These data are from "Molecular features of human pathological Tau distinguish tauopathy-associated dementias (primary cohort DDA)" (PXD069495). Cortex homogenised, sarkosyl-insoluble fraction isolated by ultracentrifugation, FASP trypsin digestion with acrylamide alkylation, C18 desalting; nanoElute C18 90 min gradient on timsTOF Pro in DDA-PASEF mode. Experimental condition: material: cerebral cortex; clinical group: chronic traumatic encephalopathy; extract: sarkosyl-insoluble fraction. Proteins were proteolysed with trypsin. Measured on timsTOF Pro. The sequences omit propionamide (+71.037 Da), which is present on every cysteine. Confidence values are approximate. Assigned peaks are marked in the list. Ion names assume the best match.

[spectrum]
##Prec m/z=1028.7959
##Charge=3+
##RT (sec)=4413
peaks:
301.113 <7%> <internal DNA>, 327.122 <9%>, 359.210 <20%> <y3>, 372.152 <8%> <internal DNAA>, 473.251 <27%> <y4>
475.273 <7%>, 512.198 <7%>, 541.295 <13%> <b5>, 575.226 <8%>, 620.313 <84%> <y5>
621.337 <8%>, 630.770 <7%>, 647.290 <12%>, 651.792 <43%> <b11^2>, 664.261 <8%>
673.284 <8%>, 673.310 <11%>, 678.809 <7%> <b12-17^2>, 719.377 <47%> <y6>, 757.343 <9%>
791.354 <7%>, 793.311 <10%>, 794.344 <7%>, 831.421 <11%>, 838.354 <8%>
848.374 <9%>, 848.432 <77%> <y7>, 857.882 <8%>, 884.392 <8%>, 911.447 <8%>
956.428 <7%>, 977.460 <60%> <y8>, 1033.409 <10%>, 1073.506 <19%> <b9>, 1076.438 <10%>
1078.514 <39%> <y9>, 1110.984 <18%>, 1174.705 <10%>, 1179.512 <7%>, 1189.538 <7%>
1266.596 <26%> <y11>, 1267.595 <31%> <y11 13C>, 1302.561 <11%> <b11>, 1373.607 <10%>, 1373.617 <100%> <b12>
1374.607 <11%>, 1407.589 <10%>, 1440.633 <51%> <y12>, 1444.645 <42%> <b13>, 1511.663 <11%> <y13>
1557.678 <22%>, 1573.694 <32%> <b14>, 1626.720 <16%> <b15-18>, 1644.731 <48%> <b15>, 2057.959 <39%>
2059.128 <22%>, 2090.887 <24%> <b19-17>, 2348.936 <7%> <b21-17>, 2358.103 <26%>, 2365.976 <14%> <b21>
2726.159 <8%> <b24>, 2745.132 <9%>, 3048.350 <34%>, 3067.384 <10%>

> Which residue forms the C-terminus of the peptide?
Arginine, i.e. R.

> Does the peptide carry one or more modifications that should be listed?
None to report.

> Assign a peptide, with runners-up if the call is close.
{"NIIEATHMYDNAAEACSTTEEVFNSPR": "99%"}

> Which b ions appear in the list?
b5, b9, b11, b12, b13, b14, b15, b21 and b24.